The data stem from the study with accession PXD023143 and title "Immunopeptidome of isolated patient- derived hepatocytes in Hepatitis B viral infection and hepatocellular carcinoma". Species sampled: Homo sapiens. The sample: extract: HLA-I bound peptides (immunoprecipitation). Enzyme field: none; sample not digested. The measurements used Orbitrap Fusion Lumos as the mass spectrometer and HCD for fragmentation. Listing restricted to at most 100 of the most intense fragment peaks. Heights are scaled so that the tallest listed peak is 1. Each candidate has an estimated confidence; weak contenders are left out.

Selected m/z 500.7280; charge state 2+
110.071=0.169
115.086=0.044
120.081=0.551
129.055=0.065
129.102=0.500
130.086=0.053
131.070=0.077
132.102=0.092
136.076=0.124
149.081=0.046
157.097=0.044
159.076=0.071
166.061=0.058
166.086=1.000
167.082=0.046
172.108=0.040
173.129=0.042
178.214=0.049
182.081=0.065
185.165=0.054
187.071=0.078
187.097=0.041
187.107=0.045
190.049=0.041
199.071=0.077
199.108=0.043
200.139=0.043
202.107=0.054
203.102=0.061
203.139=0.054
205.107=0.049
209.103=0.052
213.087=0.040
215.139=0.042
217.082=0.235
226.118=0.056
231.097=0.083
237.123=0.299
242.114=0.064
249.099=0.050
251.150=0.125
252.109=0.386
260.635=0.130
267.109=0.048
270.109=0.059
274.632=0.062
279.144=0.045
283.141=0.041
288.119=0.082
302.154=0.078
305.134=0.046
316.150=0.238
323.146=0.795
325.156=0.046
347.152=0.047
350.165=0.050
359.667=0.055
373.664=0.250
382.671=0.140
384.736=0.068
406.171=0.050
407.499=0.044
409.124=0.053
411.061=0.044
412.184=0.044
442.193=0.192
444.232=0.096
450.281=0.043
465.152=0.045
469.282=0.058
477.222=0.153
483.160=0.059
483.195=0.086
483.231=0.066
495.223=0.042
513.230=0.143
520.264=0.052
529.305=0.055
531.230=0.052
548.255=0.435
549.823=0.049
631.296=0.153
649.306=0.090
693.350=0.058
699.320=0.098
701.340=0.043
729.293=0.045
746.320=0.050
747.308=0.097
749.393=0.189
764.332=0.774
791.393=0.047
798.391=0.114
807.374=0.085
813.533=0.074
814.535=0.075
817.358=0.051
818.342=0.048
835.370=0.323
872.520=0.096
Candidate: NHAPGATDAF (prob. 99%)
Share of listed intensity explained: 62%
Cleavages seen: 7 of 9
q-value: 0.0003
From protein: DnaJ homolog subfamily B member 14 (DNAJB14, Q8TBM8)
Protein positions: 140-149
Species: Homo sapiens
Precursor neutral mass: 999.441 Da
Residues the ladder does not order: N1-H2, P4-G5
Identified fragments: imm H at 110.071, imm F at 120.081, int DA-CO at 159.076, y1 at 166.086, int DA at 187.071, int TD-H2O at 199.071, int HA at 209.103, int TD at 217.082, int APG at 226.118, y2 at 237.123, b2 at 252.109, int ATD-H2O at 270.109, b6(2+) at 274.632, int ATD at 288.119, b3-H2O at 305.134, b7-H2O(2+) at 316.150, b3 at 323.146, b7(2+) at 325.156, b8-H2O(2+) at 373.664, b8(2+) at 382.671, int PGATD at 442.193, b5 at 477.222, int PGATDA at 513.230, a6 at 520.264, b6-NH3 at 531.230, b6 at 548.255, b7-H2O at 631.296, b7 at 649.306, b8-H2O at 746.320, b8-NH3 at 747.308, b8 at 764.332, a9 at 807.374, b9-H2O at 817.358, b9-NH3 at 818.342, b9 at 835.370